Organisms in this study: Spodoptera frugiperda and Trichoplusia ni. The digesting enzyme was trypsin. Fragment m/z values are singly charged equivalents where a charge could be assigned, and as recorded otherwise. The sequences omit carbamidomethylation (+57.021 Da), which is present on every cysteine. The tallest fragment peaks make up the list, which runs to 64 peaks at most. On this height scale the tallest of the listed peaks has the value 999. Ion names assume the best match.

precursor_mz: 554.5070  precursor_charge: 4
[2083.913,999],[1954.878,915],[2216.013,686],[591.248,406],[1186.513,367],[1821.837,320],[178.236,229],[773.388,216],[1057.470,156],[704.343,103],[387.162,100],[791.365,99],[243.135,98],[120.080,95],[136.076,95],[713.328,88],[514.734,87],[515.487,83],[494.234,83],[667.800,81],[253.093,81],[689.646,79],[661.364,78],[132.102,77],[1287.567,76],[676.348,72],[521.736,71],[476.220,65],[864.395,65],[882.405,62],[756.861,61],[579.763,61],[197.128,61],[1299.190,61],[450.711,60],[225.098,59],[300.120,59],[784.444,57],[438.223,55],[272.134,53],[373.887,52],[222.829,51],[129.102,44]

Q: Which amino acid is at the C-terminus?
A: L/I = leucine or isoleucine.

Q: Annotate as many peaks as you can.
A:
imm(F): 120.080
y1: 132.102
SH internal: 225.098
y2-H2O: 243.135
HD internal: 253.093
b2: 272.134
b3: 387.162
b5: 591.248
b6: 704.343
b7: 791.365
b9: 1057.470
b10: 1186.513
y11: 1287.567
b16-H2O: 1821.837
b17: 1954.878
b18: 2083.913

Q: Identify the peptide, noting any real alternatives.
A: DRN[+0.9840]GFISHEEFSGPKHDEL, very high